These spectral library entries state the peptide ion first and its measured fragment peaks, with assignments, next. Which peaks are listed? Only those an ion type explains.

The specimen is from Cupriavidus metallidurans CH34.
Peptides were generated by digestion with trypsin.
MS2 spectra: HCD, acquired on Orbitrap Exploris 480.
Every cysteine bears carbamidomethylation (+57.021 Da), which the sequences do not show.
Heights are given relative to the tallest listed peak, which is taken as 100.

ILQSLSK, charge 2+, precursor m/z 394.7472
84.081 8 K-NH3 immonium
86.096 100 L/I immonium
101.071 5 Q immonium
129.102 9 y1-H2O
130.087 5 y1-NH3
147.112 9 y1
198.089 4 internal QS-H2O
199.180 20 a2
216.100 3 internal QS
216.134 3 y2-H2O
227.175 7 b2
234.145 11 y2
242.151 5 internal LQ
311.173 5 internal LQS-H2O
329.183 4 internal LQS
347.230 4 y3
434.259 8 y4
544.305 5 y5-H2O
545.295 11 y5-NH3
562.319 10 y5
675.404 15 y6
Probability: 0.99